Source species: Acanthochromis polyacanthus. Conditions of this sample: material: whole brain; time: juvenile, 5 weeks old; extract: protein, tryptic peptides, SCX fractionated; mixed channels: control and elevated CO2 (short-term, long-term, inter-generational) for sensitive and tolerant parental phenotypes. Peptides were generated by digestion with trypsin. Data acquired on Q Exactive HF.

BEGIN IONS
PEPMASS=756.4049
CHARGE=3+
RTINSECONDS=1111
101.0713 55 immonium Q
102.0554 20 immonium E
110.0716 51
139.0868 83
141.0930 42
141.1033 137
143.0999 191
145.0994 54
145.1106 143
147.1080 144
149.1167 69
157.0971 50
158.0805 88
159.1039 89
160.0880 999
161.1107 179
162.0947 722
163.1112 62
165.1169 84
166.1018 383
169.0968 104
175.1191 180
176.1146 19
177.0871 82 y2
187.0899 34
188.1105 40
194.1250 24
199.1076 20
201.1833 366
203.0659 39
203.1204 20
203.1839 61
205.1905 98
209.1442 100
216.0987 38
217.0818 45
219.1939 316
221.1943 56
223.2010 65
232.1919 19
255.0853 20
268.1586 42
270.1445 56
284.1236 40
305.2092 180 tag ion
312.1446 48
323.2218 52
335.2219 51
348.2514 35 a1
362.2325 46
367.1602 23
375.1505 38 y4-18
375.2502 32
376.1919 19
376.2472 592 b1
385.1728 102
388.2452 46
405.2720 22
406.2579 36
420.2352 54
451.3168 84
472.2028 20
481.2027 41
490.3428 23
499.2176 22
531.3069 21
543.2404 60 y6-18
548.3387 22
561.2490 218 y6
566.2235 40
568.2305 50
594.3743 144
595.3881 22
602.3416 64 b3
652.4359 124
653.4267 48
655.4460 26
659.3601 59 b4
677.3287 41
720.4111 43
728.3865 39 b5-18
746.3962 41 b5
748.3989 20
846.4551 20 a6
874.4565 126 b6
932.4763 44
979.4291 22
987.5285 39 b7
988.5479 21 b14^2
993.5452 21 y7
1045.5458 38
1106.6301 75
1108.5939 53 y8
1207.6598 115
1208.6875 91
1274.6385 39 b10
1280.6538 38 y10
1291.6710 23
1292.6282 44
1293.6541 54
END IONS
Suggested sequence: (itraq8)-APEGSQLTADK(itraq8)PATDSA, probability 99%
Chemical formula: C82[13C]14H159N25[15N]2O35 | Error: +1.2 ppm | Matched intensity: 20% | Bond coverage: 11 of 16 | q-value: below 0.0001 | Species: Acanthochromis polyacanthus | Neutral mass: 2266.193 Da | Residues whose order the peaks leave open: P2-E3, T8-A9, P12-T14, S16-A17